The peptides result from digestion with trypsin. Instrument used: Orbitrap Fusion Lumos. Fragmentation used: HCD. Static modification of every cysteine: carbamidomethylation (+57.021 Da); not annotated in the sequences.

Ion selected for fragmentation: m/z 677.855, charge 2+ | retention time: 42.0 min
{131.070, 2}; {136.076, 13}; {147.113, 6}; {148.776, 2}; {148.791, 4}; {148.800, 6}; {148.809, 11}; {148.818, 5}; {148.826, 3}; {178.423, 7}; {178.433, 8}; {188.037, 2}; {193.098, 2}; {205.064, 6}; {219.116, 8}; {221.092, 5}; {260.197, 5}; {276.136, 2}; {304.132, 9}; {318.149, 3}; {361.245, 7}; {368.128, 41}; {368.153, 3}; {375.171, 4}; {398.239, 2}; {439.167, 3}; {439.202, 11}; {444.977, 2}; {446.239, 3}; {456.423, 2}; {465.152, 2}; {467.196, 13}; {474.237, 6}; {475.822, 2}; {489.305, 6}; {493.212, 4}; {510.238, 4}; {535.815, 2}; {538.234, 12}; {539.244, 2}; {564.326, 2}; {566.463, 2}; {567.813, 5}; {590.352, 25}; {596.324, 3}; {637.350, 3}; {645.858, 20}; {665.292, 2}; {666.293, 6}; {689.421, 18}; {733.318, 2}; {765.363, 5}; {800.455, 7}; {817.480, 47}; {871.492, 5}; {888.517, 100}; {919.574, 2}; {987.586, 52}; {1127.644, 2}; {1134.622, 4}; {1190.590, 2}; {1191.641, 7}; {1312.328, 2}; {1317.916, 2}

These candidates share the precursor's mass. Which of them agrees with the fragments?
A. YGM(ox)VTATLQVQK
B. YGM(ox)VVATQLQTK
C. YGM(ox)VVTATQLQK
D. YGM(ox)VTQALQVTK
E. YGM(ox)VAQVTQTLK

(E)
Matched b and y fragment ions: 10 for A, 11 for B, 10 for C, 10 for D and 19 for E.

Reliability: 99%
Fragment matches:
136.076 imm(Y)
147.113 y1
193.098 a2
205.064 int GM(ox)
221.092 b2
260.197 y2
304.132 b3-CH4SO
318.149 int M(ox)VA
361.245 y3
368.128 b3
375.171 int GM(ox)VA
398.239 int VAQV
439.202 a4
467.196 b4
474.237 b5-CH4SO
489.305 y4
510.238 a5
535.815 y10-CH4SO 2+
538.234 b5
564.326 y11-CH4SO 2+
567.813 y10 2+
590.352 y5
596.324 y11 2+
645.858 parent-CH4SO 2+
666.293 b6
689.421 y6
765.363 b7
800.455 y7-NH3
817.480 y7
871.492 y8-NH3
888.517 y8
987.586 y9
1127.644 y11-CH4SO
1134.622 y10
1190.590 b11-H2O
1191.641 y11